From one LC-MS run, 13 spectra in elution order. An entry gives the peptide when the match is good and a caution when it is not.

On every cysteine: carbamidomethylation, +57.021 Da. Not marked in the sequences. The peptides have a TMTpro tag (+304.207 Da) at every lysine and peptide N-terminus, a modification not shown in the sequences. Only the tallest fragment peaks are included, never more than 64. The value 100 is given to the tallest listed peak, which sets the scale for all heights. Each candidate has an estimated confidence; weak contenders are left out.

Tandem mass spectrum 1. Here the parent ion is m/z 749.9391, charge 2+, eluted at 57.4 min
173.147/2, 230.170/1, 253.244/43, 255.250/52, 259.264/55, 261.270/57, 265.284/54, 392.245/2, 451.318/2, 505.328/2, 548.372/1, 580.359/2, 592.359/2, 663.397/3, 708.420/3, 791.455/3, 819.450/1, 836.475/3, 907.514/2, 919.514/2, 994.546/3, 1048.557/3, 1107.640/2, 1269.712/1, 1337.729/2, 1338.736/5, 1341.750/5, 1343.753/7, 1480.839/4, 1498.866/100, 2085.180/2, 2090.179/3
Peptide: SISAQQEK
ID confidence: 0.90
PTMs: only the fixed ones; Precursor error: -0.8 ppm
Fragment matches: 1498.866 = parent, 994.546 = y6, 791.455 = b5, 663.397 = b4, 708.420 = y3, 1048.557 = b7, 836.475 = y4, 392.245 = b1, 592.359 = b3, 919.514 = b6, 907.514 = y5, 451.318 = y1, 580.359 = y2, 505.328 = b2, 819.450 = y4-NH3

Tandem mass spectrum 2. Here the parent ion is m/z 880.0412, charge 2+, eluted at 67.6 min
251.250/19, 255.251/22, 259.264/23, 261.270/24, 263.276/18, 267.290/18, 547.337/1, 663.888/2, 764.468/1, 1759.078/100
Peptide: LEKEEAK
ID confidence: 0.60
Fragment matches: 1759.078 = parent, 547.337 = b2

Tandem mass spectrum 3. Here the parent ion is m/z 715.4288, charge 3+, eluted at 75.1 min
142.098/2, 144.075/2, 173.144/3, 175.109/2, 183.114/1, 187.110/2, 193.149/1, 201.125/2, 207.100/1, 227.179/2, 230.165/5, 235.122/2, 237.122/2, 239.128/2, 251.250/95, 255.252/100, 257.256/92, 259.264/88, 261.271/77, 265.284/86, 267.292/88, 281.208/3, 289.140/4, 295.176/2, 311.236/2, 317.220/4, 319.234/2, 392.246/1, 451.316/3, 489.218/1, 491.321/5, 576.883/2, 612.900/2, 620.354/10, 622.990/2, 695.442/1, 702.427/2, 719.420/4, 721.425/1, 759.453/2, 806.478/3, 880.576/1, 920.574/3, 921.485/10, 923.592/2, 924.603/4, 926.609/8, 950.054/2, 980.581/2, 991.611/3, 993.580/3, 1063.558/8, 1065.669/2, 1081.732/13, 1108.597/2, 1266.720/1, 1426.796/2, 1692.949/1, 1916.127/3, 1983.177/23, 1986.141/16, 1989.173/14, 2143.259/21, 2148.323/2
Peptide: SVEVSDAAPTKK
ID confidence: 0.90
PTMs: only the fixed ones; Precursor error: -1.1 ppm; From protein: Nucleolar GTP-binding protein 2 (Gnl2, G3HE17)
Fragment matches: 1081.732 = y4, 921.485 = b6, 620.354 = b3, 1063.558 = b8, 491.321 = b2, 719.420 = b4, 451.316 = y1, 576.883 = y5++, 392.246 = b1

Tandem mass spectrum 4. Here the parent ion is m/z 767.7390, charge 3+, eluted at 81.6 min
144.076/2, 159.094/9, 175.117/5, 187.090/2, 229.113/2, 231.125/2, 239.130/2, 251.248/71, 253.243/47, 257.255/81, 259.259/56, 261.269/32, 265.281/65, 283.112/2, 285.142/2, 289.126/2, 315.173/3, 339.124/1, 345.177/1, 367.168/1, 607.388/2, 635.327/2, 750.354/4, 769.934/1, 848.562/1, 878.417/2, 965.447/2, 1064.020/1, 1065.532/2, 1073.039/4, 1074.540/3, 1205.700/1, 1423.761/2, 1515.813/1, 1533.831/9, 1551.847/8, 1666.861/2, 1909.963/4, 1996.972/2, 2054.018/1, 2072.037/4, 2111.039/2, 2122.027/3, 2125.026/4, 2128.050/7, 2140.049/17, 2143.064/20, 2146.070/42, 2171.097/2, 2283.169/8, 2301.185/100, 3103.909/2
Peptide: SNEDQSMGNWQIKR
ID confidence: 0.90
PTMs: only the fixed ones; Precursor error: +5.3 ppm
Fragment matches: 2301.185 = parent, 159.094 = Imm-W, 1533.831 = y10-H2O, 1551.847 = y10, 175.117 = y1, 750.354 = b4, 1909.963 = y13, 1423.761 = y9, 965.447 = b6, 635.327 = b3, 1666.861 = y11, 878.417 = b5, 1205.700 = y7, 848.562 = y4

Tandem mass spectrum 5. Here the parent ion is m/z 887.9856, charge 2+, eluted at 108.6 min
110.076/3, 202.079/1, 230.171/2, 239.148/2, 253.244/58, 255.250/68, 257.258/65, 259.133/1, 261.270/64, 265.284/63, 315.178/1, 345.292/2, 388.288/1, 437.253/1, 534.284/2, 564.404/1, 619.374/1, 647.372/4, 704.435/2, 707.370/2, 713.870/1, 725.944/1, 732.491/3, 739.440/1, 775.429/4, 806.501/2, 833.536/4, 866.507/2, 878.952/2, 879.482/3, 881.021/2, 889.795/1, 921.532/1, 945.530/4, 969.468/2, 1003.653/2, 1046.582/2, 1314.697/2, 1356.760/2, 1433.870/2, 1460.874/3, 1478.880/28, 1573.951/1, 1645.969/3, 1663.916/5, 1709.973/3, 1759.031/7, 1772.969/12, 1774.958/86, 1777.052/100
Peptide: CELFDQNLK
ID confidence: 0.90
PTMs: only the fixed ones; Precursor error: -0.8 ppm; From protein: Trafficking protein particle complex subunit (Trappc4, G3I977)
Fragment matches: 1774.958 = parent, 806.501 = y4, 969.468 = b5, 707.370 = b3, 921.532 = y5, 437.253 = a1, 564.404 = y2

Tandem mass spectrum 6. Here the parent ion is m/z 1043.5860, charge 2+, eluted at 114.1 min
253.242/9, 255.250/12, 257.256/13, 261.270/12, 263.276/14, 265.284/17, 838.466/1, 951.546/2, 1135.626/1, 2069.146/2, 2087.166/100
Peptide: TVFGELPSGGGTVEK
ID confidence: 0.60
Fragment matches: 951.546 = b6, 1135.626 = b8, 838.466 = b5

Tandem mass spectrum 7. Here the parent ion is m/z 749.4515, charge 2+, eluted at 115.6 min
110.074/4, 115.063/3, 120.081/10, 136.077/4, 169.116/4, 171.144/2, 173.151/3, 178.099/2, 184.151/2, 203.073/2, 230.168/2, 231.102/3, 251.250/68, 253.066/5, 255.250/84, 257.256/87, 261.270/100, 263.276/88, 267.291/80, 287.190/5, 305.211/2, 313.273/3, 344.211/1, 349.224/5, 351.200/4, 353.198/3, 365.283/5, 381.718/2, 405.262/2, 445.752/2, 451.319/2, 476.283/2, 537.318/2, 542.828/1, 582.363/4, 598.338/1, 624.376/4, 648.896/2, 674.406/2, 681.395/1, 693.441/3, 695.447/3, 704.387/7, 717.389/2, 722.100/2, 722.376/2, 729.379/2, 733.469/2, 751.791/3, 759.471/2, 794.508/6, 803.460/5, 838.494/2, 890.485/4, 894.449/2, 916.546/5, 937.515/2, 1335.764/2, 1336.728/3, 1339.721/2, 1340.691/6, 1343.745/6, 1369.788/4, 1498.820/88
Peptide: NGLDVLMK
ID confidence: 0.90
PTMs: only the fixed ones; Precursor error: +0.2 ppm
Fragment matches: 704.387 = b4, 794.508 = y4, 916.546 = b6, 803.460 = b5, 582.363 = y2, 695.447 = y3, 476.283 = b2, 451.319 = y1

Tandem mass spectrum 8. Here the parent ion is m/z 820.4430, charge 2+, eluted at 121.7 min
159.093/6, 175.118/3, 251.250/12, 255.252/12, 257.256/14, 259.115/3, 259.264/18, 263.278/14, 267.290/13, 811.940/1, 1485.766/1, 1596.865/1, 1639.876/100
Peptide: VSCLETVWVSR
ID confidence: 0.60
Fragment matches: 1639.876 = parent, 159.093 = Imm-W, 175.118 = y1, 811.940 = parent-NH3++

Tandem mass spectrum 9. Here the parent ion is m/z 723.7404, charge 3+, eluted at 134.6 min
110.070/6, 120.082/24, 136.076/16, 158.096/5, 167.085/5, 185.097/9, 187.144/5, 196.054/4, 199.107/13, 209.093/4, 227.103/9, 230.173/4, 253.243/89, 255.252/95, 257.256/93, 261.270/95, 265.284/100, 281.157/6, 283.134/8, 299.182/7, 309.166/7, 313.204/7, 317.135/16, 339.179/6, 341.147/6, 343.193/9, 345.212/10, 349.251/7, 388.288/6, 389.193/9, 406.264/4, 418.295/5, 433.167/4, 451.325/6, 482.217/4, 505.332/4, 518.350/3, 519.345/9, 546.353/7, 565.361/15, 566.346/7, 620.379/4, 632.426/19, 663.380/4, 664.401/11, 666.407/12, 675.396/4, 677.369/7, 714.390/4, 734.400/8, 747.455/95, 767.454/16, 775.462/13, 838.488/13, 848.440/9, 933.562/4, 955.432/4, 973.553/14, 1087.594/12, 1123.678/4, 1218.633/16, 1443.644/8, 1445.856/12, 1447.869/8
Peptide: TLIDPENMLATTNK
ID confidence: 0.99
PTMs: only the fixed ones; Precursor error: -0.7 ppm
Fragment matches: 747.455 = b4, 632.426 = b3, 1218.633 = b8, 767.454 = y4, 565.361 = y2, 973.553 = b6, 838.488 = y5, 1087.594 = b7, 666.407 = y3, 519.345 = b2, 451.325 = y1, 341.147 = int PEN, 406.264 = b1, 933.562 = y6-H2O
Further peaks fit a co-eluting peptide: LQTQPPSLPGQPPMYSGTIDCFR, charge 4, m/z 724.37; its peaks: 482.217 = y3, 546.353 = b2, 775.462 = b4, 955.432 = y8, 1443.644 = y12

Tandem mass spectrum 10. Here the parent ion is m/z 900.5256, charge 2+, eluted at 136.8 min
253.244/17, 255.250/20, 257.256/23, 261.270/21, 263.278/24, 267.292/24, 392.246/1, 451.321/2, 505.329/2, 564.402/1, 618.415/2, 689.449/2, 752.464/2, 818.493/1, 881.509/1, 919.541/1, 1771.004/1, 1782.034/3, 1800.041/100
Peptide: SILAETEGMLK
ID confidence: 0.90
PTMs: only the fixed ones; Precursor error: +0.4 ppm
Fragment matches: 1800.041 = parent, 451.321 = y1, 618.415 = b3, 752.464 = y4, 505.329 = b2, 689.449 = b4, 818.493 = b5, 564.402 = y2, 919.541 = b6, 392.246 = b1, 881.509 = y5

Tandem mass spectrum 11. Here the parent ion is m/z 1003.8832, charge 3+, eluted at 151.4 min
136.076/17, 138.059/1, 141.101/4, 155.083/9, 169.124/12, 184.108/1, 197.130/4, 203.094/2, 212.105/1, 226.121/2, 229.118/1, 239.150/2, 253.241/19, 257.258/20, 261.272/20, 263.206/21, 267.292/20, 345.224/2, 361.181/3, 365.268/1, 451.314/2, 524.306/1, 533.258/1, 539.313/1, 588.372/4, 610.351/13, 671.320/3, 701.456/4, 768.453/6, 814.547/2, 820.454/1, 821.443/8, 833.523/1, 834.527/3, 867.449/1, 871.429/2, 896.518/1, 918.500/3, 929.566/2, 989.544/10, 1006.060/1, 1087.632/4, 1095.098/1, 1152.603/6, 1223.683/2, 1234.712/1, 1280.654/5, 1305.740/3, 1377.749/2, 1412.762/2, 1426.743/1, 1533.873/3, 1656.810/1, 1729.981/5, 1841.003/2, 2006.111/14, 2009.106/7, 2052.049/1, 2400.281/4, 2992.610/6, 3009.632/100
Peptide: AYAPGGPAYQPVVEAFGTDILHK
ID confidence: 0.99
PTMs: only the fixed ones; Precursor error: +0.7 ppm; From protein: Bifunctional coenzyme A synthase (Coasy, G3HLX5)
Fragment matches: 3009.632 = parent, 136.076 = Imm-Y, 610.351 = b3, 989.544 = b8, 821.443 = b6, 1152.603 = b9, 1729.981 = y13, 1280.654 = b10, 1087.632 = y7, 588.372 = y2, 2400.281 = y20, 701.456 = y3, 918.500 = b7, 1305.740 = y9, 1533.873 = y11, 451.314 = y1, 929.566 = y5, 1841.003 = y14-NH3, 814.547 = y4, 1095.098 = y17++, 1234.712 = y8, 539.313 = b2

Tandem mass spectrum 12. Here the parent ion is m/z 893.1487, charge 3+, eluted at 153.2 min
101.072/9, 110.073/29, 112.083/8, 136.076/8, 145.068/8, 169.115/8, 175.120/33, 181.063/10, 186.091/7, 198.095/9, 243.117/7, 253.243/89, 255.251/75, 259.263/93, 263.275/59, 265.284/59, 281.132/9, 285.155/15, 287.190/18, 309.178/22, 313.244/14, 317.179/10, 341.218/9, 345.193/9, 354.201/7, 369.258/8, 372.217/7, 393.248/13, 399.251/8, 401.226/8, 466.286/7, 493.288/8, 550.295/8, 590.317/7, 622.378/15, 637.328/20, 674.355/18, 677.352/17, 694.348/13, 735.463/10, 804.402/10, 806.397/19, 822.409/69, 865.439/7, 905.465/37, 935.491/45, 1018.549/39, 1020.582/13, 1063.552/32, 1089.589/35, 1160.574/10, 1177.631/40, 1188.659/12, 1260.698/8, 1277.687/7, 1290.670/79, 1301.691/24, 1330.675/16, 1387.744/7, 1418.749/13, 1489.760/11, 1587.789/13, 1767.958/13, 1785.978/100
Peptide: GMGSGQLQNLGAAVAIVESSNTIR
ID confidence: 0.99
PTMs: only the fixed ones; Precursor error: +2.0 ppm
Fragment matches: 1290.670 = b10, 822.409 = b6, 935.491 = b7, 1018.549 = y9, 905.465 = y8, 1089.589 = y10, 175.120 = y1, 1063.552 = b8, 637.328 = b4, 806.397 = y7, 677.352 = y6, 1330.675 = b11-NH3, 285.155 = int NLG, 1418.749 = b12, 694.348 = b5, 1188.659 = y11, 1489.760 = b13, 804.402 = b6-H2O, 1160.574 = b9-NH3, 101.072 = Imm-Q, 550.295 = b3, 372.217 = y3-NH3, 590.317 = y5, 1387.744 = y14

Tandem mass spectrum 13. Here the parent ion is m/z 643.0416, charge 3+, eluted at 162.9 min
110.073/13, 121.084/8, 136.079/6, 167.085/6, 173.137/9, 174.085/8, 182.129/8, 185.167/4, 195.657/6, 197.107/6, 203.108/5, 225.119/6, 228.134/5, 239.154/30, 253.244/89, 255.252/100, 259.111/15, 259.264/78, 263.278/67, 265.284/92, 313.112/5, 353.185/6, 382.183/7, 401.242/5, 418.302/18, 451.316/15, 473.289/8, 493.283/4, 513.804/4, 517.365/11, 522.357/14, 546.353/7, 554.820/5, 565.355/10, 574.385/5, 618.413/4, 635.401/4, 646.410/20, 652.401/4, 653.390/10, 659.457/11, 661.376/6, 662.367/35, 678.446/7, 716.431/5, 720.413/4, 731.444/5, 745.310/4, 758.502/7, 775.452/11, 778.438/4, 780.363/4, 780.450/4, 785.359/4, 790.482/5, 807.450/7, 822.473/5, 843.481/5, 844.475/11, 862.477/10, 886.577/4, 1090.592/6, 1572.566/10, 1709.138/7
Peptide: DLEISIDALMAK
ID confidence: 0.90
PTMs: only the fixed ones; Precursor error: +1.9 ppm
Fragment matches: 662.367 = b3, 451.316 = y1, 522.357 = y2, 775.452 = b4, 844.475 = b5-H2O, 653.390 = y3, 862.477 = b5, 1090.592 = b7

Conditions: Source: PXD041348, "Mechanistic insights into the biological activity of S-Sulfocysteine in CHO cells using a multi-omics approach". The origin of the sample is Cricetulus griseus. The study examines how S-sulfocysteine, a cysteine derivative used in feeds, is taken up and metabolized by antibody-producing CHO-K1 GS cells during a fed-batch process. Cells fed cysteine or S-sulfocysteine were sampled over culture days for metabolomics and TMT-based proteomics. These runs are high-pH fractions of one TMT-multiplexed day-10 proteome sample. Protein cleavage by trypsin. Instrument for these spectra: timsTOF Pro.